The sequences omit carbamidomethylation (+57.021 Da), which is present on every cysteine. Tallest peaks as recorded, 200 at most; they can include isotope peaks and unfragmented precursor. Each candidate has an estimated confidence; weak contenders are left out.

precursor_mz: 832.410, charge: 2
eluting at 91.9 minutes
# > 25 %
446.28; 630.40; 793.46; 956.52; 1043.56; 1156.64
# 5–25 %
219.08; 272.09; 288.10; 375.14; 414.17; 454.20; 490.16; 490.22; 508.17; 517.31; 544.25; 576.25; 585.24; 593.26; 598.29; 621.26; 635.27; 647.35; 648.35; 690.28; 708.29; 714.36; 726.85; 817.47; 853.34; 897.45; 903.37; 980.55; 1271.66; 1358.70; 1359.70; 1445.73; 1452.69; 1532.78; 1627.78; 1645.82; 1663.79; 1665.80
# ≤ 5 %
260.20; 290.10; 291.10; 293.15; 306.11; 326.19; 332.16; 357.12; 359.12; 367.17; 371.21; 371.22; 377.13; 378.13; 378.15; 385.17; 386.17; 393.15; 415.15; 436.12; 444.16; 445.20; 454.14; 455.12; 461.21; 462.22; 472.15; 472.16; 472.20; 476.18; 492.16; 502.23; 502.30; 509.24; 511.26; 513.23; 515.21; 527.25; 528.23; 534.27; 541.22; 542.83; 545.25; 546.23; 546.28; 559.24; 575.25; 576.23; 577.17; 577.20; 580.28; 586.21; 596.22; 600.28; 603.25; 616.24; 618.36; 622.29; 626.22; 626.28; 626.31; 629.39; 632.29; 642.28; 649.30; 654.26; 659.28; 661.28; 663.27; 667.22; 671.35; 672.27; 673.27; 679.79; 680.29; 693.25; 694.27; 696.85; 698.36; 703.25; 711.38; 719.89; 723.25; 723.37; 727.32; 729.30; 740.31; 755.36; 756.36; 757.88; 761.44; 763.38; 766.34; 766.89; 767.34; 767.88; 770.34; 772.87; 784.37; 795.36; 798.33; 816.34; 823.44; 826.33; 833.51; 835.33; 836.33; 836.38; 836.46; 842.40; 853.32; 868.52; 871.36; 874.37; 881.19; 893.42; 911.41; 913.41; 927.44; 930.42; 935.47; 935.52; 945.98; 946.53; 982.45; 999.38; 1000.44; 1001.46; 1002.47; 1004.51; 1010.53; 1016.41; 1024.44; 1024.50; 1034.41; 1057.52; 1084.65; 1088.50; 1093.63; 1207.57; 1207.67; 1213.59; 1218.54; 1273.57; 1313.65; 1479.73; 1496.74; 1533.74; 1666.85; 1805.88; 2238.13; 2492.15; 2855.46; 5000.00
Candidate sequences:
- MSSSDLSYYLAWLK (99%)
Modified residues: none
Elemental formula: C77H114N16O23S
Monoisotopic mass: 1662.7963 Da
Cleavages seen: 12 of 13
Peaks accounted for: 260.20 (y2), 446.28 (y3), 517.31 (y4), 630.40 (y5), 793.46 (y6), 956.52 (y7), 1043.56 (y8), 1156.64 (y9), 1271.66 (y10), 1358.70 (y11), 1445.73 (y12), 723.37 (y12²⁺), 1532.78 (y13), 766.89 (y13²⁺), 219.08 (b2), 306.11 (b3), 393.15 (b4), 508.17 (b5), 621.26 (b6), 708.29 (b7), 871.36 (b8), 1034.41 (b9), 1218.54 (b11), 671.35 (y11-NH3²⁺), 714.36 (y12-H2O²⁺), 757.88 (y13-H2O²⁺), 288.10 (b3-H2O), 375.14 (b4-H2O), 490.16 (b5-H2O), 603.25 (b6-H2O), 690.28 (b7-H2O), 853.34 (b8-H2O), 1016.41 (b9-H2O), 593.26 (a6), 680.29 (a7), 272.09 (internal-SSD-H2O), 290.10 (internal-SSD), 371.21 (internal-LAW), 377.13 (internal-SSSD), 511.26 (internal-YYLA), 527.25 (internal-LSYY), 534.27 (internal-YLAW), 1359.70 (y11 isotope)

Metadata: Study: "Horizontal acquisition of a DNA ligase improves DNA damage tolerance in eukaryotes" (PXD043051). The sample was sourced from Adineta vaga. The sample: material: whole animal soluble protein extract. Enzymatic digestion was performed using trypsin. Mass spectrometer used: timsTOF Pro.